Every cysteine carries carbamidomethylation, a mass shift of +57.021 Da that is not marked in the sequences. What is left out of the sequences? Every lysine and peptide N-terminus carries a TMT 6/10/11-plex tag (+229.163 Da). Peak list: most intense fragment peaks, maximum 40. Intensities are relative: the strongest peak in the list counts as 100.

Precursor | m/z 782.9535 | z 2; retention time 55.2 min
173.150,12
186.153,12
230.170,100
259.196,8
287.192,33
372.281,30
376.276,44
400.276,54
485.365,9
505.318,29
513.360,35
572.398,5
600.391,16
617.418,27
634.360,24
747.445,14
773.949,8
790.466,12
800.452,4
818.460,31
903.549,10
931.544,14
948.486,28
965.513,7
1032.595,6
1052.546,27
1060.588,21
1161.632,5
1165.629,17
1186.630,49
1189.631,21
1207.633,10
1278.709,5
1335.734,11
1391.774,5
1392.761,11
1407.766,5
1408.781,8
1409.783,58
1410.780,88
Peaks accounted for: 230.170 [cleaved tag], 400.276 [b2], 376.276 [y1], 513.360 [b3], 287.192 [b1], 818.460 [b5], 372.281 [a2], 505.318 [y2], 948.486 [y5-NH3], 1052.546 [y6], 634.360 [y3], 1060.588 [b7], 1189.631 [b8], 1165.629 [y7], 600.391 [b4], 931.544 [b6], 747.445 [y4], 790.466 [a5], 903.549 [a6], 485.365 [a3], 259.196 [a1], 773.949 [prec-H2O^2+], 965.513 [y5], 1032.595 [a7], 1278.709 [y8], 1161.632 [a8], 572.398 [a4], 800.452 [b5-H2O]
Possible sequences:
* GLLSW(+31.99)IEEK (confidence 0.90)
Modifications: dioxidation on W5; Mass error: +0.7 ppm; Explained intensity: 67%; Bond coverage: 8 of 8; Protein's organism: Rattus norvegicus; Measured neutral mass: 1563.892 Da; Residues whose order the peaks leave open: none

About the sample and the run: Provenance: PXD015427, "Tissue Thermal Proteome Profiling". The sample under study is from Rattus norvegicus. Digested with trypsin. Fragmentation by HCD; spectra measured on Q Exactive.